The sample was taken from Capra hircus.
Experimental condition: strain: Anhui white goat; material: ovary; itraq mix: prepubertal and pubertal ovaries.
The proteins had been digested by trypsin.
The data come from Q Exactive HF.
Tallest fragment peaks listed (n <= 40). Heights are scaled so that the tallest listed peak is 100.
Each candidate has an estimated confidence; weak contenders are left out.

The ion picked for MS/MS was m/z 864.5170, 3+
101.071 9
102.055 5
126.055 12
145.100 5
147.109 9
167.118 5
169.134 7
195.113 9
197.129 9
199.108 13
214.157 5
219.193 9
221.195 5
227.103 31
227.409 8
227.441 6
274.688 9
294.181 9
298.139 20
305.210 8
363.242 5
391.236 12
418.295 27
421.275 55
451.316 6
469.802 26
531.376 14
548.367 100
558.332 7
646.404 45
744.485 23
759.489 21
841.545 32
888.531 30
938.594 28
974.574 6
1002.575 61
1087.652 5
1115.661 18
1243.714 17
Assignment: [iTRAQ8plex]-LLDLENIQIPEAPPPVPK[iTRAQ8plex], probability 90%
Modified residues: an iTRAQ 8-plex tag on the N-terminus and an iTRAQ 8-plex tag on K18; Precursor error: +3.7 ppm; Cleavages seen: 13 of 17; Neutral mass: 2590.529 Da
Interpreted peaks:
101.071 9 imm Q
102.055 5 imm E
126.055 12 none
145.100 5 none
147.109 9 none
167.118 5 internal PP-CO
169.134 7 internal PV-CO
195.113 9 internal PP
197.129 9 internal PV
199.108 13 internal PE-CO
214.157 5 none
219.193 9 none
221.195 5 none
227.103 31 internal PE
227.409 8 none
227.441 6 none
274.688 9 y2(2+)
294.181 9 internal PPV
298.139 20 internal PEA
305.210 8 cleaved tag
363.242 5 none
391.236 12 internal PPPV
418.295 27 b1
421.275 55 y5(2+)
451.316 6 y1
469.802 26 y6(2+)
531.376 14 b2
548.367 100 y2
558.332 7 none
646.404 45 b3
744.485 23 y4
759.489 21 b4
841.545 32 y5
888.531 30 b5
938.594 28 y6
974.574 6 a6
1002.575 61 b6
1087.652 5 none
1115.661 18 b7
1243.714 17 b8